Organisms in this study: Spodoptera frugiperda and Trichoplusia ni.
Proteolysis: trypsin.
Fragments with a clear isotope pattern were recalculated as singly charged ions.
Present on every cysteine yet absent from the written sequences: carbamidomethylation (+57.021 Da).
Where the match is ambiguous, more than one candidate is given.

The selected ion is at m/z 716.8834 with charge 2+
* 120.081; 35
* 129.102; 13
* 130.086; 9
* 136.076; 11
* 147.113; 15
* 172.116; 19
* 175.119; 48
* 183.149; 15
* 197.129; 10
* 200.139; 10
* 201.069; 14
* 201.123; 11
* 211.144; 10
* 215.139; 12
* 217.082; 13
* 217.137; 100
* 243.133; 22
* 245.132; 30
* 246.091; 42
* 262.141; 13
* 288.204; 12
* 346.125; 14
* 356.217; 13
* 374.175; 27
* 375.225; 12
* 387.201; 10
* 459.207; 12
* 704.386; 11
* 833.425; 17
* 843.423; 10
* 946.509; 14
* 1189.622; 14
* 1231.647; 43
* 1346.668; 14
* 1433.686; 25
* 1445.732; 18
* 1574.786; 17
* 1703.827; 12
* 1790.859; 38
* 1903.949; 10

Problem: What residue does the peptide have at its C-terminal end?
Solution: The residue is lysine (K).

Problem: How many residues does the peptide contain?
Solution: 12 residues in total.

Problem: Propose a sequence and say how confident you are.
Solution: MIELIESEIIDK (prob. 99%)

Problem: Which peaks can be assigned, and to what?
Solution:
| m/z | ion |
|---|---|
| 217.137 | a2 |
| 245.132 | b2 |
| 374.175 | b3 |
| 833.425 | y7 |
| 147.113 | y1 |
| 346.125 | internal ESE |
| 946.509 | y8 |
| 129.102 | y1-H2O |
| 356.217 | internal IEL |
| 262.141 | y2 |
| 459.207 | internal IESE |
| 375.225 | y3 |
| 704.386 | y6 |
| 130.086 | y1-NH3 |